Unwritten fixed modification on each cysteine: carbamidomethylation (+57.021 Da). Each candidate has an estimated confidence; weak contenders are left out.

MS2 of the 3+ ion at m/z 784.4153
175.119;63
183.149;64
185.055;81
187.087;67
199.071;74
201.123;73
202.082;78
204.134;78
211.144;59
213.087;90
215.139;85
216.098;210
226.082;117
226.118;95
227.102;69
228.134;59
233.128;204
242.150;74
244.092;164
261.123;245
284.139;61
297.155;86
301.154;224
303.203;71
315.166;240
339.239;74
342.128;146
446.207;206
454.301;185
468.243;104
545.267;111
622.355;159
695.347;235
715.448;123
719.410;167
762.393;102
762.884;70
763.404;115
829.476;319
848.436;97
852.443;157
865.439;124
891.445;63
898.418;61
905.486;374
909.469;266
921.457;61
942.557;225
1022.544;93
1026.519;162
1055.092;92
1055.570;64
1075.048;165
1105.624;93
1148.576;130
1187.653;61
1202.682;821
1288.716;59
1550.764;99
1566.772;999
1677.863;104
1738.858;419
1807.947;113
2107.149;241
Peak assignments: 204.134 [y2+] | 303.203 [y3+] | 829.476 [y8+] | 942.557 [y9+] | 1105.624 [y10+] | 1202.682 [y11+] | 2107.149 [y19+] | 244.092 [b2+] | 865.439 [b8+] | 1148.576 [b10+] | 226.082 [b2-H2O+] | 216.098 [a2+] | 339.239 [PLK internal] | 622.355 [PLKGPE internal]
Likeliest peptide: NEPLKGPEPWPYIGNLLEVGK via the M+1 peak - 85%
Mods: none | Explained intensity: 28% | Cleavages seen: 8 of 20 | Species: Nematostella vectensis

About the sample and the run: The sample is from Nematostella vectensis. Proteins were subjected to digestion with trypsin. Acquired on Q Exactive. Where isotope peaks gave a fragment's charge, it was converted to its singly charged m/z.